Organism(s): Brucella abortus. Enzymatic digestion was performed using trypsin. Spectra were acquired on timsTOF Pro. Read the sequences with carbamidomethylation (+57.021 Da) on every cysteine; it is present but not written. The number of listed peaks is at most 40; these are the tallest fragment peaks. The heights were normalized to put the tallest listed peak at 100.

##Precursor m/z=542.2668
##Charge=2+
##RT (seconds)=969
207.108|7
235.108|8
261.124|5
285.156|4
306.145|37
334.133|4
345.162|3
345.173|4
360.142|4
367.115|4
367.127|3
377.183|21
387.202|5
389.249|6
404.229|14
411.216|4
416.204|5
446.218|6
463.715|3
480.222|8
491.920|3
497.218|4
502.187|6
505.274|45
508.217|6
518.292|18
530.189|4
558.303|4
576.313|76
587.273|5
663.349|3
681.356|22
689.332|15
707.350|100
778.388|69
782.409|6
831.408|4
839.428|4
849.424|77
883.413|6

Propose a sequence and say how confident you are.
* AYAAMATSAAR	0.99

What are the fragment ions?
404.23 y_4, 505.27 y_5, 576.31 y_6, 707.35 y_7, 778.39 y_8, 849.42 y_9, 235.11 b_2, 306.15 b_3, 377.18 b_4, 508.22 b_5, 387.20 y_4-NH3, 558.30 y_6-H2O, 689.33 y_7-H2O, 345.17 y_7-H2O^2, 831.41 y_9-H2O, 345.16 int. AAMA

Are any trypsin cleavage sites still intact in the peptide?
Missed cleavages: none.

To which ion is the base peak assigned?
Peak m/z 707.350 -> y_7: the last 7 residues (MATSAAR), charge 1+.